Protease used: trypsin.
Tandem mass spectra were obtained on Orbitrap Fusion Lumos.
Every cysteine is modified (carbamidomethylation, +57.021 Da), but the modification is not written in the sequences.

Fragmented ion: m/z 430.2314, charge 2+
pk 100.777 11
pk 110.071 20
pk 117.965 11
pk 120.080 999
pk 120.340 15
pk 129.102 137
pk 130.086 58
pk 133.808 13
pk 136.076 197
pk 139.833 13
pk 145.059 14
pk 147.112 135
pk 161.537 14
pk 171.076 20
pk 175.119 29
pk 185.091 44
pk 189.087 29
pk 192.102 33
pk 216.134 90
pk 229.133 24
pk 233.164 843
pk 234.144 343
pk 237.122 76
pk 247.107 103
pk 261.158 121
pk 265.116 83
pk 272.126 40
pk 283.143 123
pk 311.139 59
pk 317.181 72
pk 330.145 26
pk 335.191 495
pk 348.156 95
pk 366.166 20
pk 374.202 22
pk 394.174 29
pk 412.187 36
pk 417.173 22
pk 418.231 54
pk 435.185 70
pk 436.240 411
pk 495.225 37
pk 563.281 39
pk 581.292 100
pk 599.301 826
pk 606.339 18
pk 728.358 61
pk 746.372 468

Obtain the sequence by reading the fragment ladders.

The 2+ precursor ion, m/z 430.2314, has neutral mass 858.448 Da.

With water plus a proton (19.018) as the starting point, the y ladder from the C-terminus reads:
y1 147.112: +128.094 = K
y2 234.144: +87.032 = S
y3 335.191: +101.047 = T
y4 436.240: +101.049 = T
y5 599.301: +163.061 = Y
y6 746.372: +147.071 = F
Interval from the last y ion to the full peptide (MH+): 113.08 = L/I

The matching peptide is LFYTTSK; 858.449 Da is its calculated mass. The masses do not tell L from I, so that choice is not read from the ladders.

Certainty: confident
Labelled peaks: imm. F 120.080; y(1)-H2O 129.102; y(1)-NH3 130.086; imm. Y 136.076; y(1) 147.112; int TS-H2O 171.076; int TS 189.087; y(2)-H2O 216.134; a(2) 233.164; y(2) 234.144; int YT-CO 237.122; int YT-H2O 247.107; b(2) 261.158; int YT 265.116; int FY-CO 283.143; int FY 311.139; y(3)-H2O 317.181; y(3) 335.191; int YTT-H2O 348.156; int YTT 366.166; int FYT-H2O 394.174; int FYT 412.187; y(4)-H2O 418.231; y(4) 436.240; y(5)-H2O 581.292; y(5) 599.301; y(6)-H2O 728.358; y(6) 746.372